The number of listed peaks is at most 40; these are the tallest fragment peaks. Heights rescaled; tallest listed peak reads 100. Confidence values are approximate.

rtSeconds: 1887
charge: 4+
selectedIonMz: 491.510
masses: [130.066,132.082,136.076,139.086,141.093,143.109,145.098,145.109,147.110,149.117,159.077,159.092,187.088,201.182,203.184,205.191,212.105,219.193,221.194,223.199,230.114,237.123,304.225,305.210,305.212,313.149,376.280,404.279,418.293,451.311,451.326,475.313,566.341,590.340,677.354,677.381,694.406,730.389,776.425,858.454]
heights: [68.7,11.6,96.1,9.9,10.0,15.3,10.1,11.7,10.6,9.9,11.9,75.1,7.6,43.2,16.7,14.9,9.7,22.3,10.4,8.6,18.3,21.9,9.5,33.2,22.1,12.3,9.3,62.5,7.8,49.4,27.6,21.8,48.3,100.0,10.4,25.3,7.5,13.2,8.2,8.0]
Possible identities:
#1 [iTRAQ8plex]-VADWTGATYQDK[iTRAQ8plex] - 99%
PTMs: an iTRAQ 8-plex tag on the N-terminus and an iTRAQ 8-plex tag on K12
Formula: C74[13C]14H135N21[15N]2O27
Monoisotopic mass: 1962.0308 Da
Species: Felis catus
Residues whose order the peaks leave open: T5-Y9
What each peak is:
m/z 136.076: Y immonium
m/z 159.077: internal TG
m/z 159.092: W immonium
m/z 230.114: internal TGA
m/z 305.210: whole tag
m/z 376.280: a_1
m/z 404.279: b_1
m/z 451.311: y_1
m/z 475.313: b_2
m/z 566.341: y_2
m/z 590.340: b_3
m/z 677.381: y_3-NH3
m/z 694.406: y_3
m/z 776.425: b_4

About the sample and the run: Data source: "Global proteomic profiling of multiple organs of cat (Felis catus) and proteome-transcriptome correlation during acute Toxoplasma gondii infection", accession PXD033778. Species sampled: Felis catus. Conditions of this sample: time: 7 days post-infection. Peptides were generated by digestion with trypsin. Instrument for these spectra: TripleTOF 5600.